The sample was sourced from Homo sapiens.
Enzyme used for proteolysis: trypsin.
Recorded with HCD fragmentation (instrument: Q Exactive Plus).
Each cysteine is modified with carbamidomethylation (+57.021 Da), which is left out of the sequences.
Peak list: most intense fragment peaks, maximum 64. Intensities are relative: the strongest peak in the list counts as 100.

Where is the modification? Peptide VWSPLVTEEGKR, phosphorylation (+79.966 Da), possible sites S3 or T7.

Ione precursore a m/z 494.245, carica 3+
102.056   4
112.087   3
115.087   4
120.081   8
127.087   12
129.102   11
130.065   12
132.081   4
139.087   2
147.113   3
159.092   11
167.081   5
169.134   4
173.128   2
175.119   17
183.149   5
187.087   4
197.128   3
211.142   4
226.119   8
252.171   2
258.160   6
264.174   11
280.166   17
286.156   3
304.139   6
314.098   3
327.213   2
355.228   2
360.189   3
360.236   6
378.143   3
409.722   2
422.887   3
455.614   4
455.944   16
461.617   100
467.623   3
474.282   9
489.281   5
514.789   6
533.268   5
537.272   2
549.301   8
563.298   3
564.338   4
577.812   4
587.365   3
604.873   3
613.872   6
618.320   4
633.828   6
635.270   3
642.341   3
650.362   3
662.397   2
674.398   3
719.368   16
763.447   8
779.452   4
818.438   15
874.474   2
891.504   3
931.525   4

The site is S3, and the peptide is written VWS[+79.9663]PLVTEEGKR. Compatible with y9^2 at 514.789, y6 at 719.368 and y7 at 818.438: S3. Not compatible: T7.

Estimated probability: 0.99
Assignments:
102.056: immonium E
112.087: immonium R-17
159.092: immonium W
175.119: y1
258.160: a2
286.156: b2
360.189: y6^2
360.236: y3
378.143: int. S[+79.9663]PL
409.722: y7^2
489.281: y4
514.789: y9^2
549.301: y10-98^2
618.320: y5
642.341: y11-98^2
719.368: y6
818.438: y7
931.525: y8